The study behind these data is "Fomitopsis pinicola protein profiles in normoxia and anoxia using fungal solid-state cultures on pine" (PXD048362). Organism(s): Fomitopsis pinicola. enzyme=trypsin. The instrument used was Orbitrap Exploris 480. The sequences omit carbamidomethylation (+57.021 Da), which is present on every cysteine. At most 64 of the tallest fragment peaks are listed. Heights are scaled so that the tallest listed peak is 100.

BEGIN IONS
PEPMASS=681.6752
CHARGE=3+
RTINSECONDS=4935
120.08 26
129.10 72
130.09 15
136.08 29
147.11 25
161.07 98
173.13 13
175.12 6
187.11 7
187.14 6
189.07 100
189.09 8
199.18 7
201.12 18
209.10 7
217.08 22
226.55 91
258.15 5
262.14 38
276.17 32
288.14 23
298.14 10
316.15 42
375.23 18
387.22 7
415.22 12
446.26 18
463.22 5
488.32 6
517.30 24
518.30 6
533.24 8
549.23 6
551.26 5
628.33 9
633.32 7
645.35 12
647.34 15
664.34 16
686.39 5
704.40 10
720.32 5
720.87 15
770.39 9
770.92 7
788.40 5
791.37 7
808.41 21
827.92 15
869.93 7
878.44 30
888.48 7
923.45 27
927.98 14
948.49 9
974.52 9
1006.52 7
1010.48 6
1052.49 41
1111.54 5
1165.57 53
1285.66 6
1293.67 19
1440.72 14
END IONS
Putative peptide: GMVTDVFKLEDYQAALDK
P(correct): 0.99
Other contenders: none
Formula: C91H143N21O30S
Theoretical neutral mass: 2042.0030 Da
Bond coverage: 16 of 17
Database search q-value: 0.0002
Residues the ladder does not order: G1-M2
Assigned peaks:
y(1): 147.11
y(2): 262.14
y(3): 375.23
y(4): 446.26
y(5): 517.30
y(6): 645.35
y(7): 808.41
y(8): 923.45
y(9): 1052.49
y(10): 1165.57
y(11): 1293.67
y(11)^2+: 647.34
y(12): 1440.72
y(12)^2+: 720.87
y(13)^2+: 770.39
y(14)^2+: 827.92
y(16)^2+: 927.98
b(2): 189.07
b(3): 288.14
b(8): 878.44
y(1)-18: 129.10
y(1)-17: 130.09
y(6)-17: 628.33
y(15)-17^2+: 869.93
a(2): 161.07
internal VT-28: 173.13
internal VT: 201.12
internal TD: 217.08
internal FK: 276.17
internal VTD-18: 298.14
internal VTD: 316.15
internal VTDV: 415.22
internal TDVF: 463.22
internal VFKL: 488.32
internal FKLE: 518.30
F immonium: 120.08
Y immonium: 136.08